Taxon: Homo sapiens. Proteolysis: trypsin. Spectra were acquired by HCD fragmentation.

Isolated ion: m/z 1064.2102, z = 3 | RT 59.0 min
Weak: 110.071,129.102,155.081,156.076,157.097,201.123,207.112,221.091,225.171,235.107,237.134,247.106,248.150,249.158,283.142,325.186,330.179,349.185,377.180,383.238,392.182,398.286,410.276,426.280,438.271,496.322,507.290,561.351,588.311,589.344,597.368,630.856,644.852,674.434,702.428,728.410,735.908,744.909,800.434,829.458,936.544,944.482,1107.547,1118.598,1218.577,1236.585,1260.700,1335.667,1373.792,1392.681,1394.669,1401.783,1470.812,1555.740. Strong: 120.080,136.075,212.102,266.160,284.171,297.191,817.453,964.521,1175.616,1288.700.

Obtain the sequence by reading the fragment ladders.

For precursor m/z 1064.2102 and charge 3+: neutral mass 3189.609 Da.

y series, read from the C-terminus, starting from water plus a proton (19.018):
y2 284.171: +265.153 = a mass that would fit H + K
y3 383.238: +99.067 = V
y4 496.322: +113.084 = L/I
y5 597.368: +101.046 = T
y6 728.410: +131.042 = M
y7 829.458: +101.048 = T
y8 944.482: +115.024 = D
y9 1107.547: +163.065 = Y
y10 1236.585: +129.038 = E
y11 1335.667: +99.082 = V
y12 1392.681: +57.014 = G
y13 1555.740: +163.059 = Y
From the final y ion to the full peptide (MH+): 1634.88 = residues not identified by this step

Here is the b series, read from the N-terminus and starting from a proton (1.007):
b(n) 426.280: +425.273 = residues not identified by this step
b(n) 589.344: +163.064 = Y
b(n) 702.428: +113.084 = L/I
b(n) 817.453: +115.025 = D
b(n) 964.521: +147.068 = F
b(n) 1118.598: +154.077 = a mass that would fit G + P
b(n) 1175.616: +57.018 = G
b(n) 1288.700: +113.084 = L/I
b(n) 1401.783: +113.083 = L/I

Given the precursor mass, the b ion at 1401.783 and the y ion at 1555.740 break bonds that are 234.10 apart: a mass that would fit A + Y, or F + S, or H + P

That gives [425.273]YLDF[154.077]GLL[234.10]YGVEYDTMTLV[265.153]; these steps do not settle the rest. I and L are not distinguished.

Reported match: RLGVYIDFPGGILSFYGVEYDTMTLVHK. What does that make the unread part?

The gap of 425.273 is RLGV, calculated 425.275.
The gap of 154.077 is PG, calculated 154.074.
The gap of 234.10 is SF, calculated 234.100.
The gap of 265.153 is HK, calculated 265.154.
The peptide's calculated mass is 3189.621 Da.

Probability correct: 99%
Annotated peaks: 110.071 is H immonium, 120.080 is F immonium, 129.102 is y1-18, 136.075 is Y immonium, 155.081 is int(PG), 157.097 is int(GV), 201.123 is int(LS), 207.112 is int(SF-28), 212.102 is int(PGG), 221.091 is int(YG), 235.107 is int(SF), 237.134 is int(VH), 266.160 is y2-18, 284.171 is y2, 325.186 is int(PGGI), 383.238 is y3, 392.182 is int(YID), 398.286 is a4, 426.280 is b4, 438.271 is int(PGGIL), 496.322 is y4, 561.351 is a5, 588.311 is b11(2+), 589.344 is b5, 597.368 is y5, 644.852 is b12(2+), 674.434 is a6, 702.428 is b6, 728.410 is y6, 735.908 is b14-18(2+), 744.909 is b14(2+), 800.434 is b7-17, 817.453 is b7, 829.458 is y7, 944.482 is y8, 964.521 is b8, 1107.547 is y9, 1118.598 is b10, 1175.616 is b11, 1218.577 is y10-18, 1236.585 is y10, 1260.700 is a12, 1288.700 is b12, 1335.667 is y11, 1373.792 is a13, 1392.681 is y12, 1401.783 is b13, 1470.812 is b14-18, 1555.740 is y13